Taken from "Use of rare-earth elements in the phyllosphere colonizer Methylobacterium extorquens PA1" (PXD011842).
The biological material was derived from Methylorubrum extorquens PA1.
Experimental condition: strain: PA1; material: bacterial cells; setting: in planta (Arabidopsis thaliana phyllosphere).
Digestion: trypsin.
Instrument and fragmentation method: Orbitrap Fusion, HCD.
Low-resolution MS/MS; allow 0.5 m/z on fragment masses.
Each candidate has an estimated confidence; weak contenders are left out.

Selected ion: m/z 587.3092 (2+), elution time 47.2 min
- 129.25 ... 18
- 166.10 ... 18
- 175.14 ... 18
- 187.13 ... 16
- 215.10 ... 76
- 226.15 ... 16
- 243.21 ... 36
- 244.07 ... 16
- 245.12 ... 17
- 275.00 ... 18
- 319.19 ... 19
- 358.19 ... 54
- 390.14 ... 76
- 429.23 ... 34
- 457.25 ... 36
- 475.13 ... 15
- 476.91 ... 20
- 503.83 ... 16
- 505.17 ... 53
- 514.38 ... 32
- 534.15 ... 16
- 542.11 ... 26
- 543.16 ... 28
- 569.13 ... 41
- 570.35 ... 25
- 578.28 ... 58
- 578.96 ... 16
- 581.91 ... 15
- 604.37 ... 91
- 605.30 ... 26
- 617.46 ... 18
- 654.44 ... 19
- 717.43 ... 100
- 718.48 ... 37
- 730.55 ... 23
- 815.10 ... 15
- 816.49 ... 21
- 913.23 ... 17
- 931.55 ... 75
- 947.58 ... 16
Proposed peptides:
1. IEDVLVDGTGR [near certain]
Mods: none | Molecular formula: C49H84N14O19 | Calculated mass: 1172.6037 Da | Matched intensity: 65% | Bonds covered: 7 of 10 | Precursor neutral mass: 1172.604 Da
Fragment annotation: 175.14 (y1); 215.10 (a2); 226.15 (b2-NH3); 243.21 (b2); 358.19 (b3); 390.14 (y4); 429.23 (a4); 457.25 (b4); 505.17 (y5); 570.35 (b5); 578.28 (parent-H2O²⁺); 604.37 (y6); 605.30 (y6+i); 717.43 (y7); 718.48 (y7+i); 816.49 (y8); 931.55 (y9)